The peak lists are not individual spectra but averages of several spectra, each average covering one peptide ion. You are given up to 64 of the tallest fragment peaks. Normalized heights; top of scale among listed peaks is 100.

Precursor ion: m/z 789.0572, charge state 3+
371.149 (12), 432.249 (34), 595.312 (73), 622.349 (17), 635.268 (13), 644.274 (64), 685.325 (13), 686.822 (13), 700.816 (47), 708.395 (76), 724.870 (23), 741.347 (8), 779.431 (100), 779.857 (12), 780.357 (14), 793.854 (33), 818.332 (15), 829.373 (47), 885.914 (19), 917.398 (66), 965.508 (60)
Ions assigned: 432.25 = y(4), 595.31 = y(5) +Y, 708.40 = y(6) +I, 779.43 = y(7) +A, 965.51 = y(8) +W, 724.87 = y(13)^2, 818.33 = b(7), 917.40 = b(8) +V, 644.27 = b(12)^2, 700.82 = b(13)^2 +L, 793.85 = b(14)^2 +W, 829.37 = b(15)^2 +A, 885.91 = b(16)^2 +I, 635.27 = b(12)-H2O^2, 371.15 = int PASD
Peptide call: VHEHEADVPASDLWAIYGSLR, 90%
Modified residues: none; Molecular formula: C106H157N29O33; Calculated monoisotopic mass: 2364.1499 Da; Intensity explained: 90%; Order taken from the database: V1-D7, P9-D12, G18-R21

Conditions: The sample derives from Zea mays. Frag. method: CID.